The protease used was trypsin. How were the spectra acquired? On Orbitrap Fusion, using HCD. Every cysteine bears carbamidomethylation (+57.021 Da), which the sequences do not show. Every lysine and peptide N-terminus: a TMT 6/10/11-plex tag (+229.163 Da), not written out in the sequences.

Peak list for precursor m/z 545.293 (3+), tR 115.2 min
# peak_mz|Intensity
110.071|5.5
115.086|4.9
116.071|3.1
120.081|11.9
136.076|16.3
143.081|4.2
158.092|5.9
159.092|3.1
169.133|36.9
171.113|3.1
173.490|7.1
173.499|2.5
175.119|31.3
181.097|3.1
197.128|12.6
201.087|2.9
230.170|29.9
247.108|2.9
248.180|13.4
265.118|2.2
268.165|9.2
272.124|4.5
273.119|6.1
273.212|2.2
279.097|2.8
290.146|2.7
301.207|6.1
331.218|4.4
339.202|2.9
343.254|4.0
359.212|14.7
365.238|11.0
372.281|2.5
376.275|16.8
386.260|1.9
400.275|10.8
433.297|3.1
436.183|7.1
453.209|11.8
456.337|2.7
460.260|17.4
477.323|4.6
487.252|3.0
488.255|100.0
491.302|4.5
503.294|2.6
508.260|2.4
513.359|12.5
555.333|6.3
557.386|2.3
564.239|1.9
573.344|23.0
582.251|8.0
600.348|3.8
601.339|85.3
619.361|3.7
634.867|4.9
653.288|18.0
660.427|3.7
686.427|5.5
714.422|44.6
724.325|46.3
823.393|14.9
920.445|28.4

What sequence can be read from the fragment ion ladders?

Charge 3+ and m/z 545.293 put the neutral mass of the precursor at 1632.857 Da.

y ladder from the C-terminus, baseline water + proton = 19.018:
y1 175.119: +156.101 = R
y2 290.146: +115.027 = D
y3 453.209: +163.063 = Y
y4 582.251: +129.042 = E
y5 653.288: +71.037 = A
y6 724.325: +71.037 = A
y7 823.393: +99.068 = V
y8 920.445: +97.052 = P
Whole peptide (MH+) minus the last y ion: 713.42 = a stretch that the mass alone does not identify

With a proton (1.007) as the starting point, the b ladder from the N-terminus reads:
b1 359.212: +358.205 = E with the terminal +229.16
b2 488.255: +129.043 = E
b3 601.339: +113.084 = L/I
b4 714.422: +113.083 = L/I

So the match is EEIIPVAAEYDR, and its mass works out to 1632.856 Da. The steps do not tell L from I, so the letters chosen there are not shown by the ladders.

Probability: 99%
Peak labels:
175.12,y1
290.15,y2
453.21,y3
582.25,y4
653.29,y5
724.33,y6
823.39,y7
920.45,y8
359.21,b1
488.26,b2
601.34,b3
714.42,b4
158.09,y1-NH3
273.12,y2-NH3
436.18,y3-NH3
564.24,y4-H2O
508.26,y9-H2O(2+)
331.22,a1
460.26,a2
573.34,a3
686.43,a4
115.09,internal-AA-CO
143.08,internal-AA
169.13,internal-PV-CO
171.11,internal-VA
197.13,internal-PV
201.09,internal-AE
268.17,internal-PVA
272.12,internal-AAE
279.10,internal-YD
339.20,internal-PVAA
136.08,immonium Y
230.17,intact tag